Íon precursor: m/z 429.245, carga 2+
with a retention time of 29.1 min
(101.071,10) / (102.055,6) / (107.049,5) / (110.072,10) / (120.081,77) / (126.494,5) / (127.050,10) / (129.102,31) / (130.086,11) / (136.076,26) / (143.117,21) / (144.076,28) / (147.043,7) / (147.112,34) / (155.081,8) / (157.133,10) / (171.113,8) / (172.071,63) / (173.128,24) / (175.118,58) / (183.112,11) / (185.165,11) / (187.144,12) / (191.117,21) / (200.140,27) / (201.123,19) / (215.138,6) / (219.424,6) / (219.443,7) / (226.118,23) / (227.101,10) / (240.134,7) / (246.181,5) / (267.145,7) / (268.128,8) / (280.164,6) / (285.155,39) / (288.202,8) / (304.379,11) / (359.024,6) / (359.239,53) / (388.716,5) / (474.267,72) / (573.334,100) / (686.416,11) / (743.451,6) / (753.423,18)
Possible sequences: {"NGLVDALR": 0.99}
Modifications: none | Formula: C36H64N12O12 | Calculated mass: 856.4767 Da | Backbone bonds with an ion: 6 of 7 | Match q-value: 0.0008 | Stretches of unproven order: N1-G2
Peak labels: 573.334 is y5, 474.267 is y4, 172.071 is b2, 175.118 is y1, 359.239 is y3, 285.155 is b3, 144.076 is a2, 143.117 is int GL-28, 686.416 is y6, 288.202 is y2, 268.128 is b3-17, 171.113 is int GL, 267.145 is b3-18

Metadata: The biological source of the sample is Prorocentrum donghaiense. Sample conditions: material: cells (field phytoplankton); setting: coastal sea, dinoflagellate bloom area; extract: tryptic peptides, high-pH reversed-phase fraction. enzyme=trypsin. The peptide ions were fragmented by HCD; the mass spectrometer was Q Exactive HF.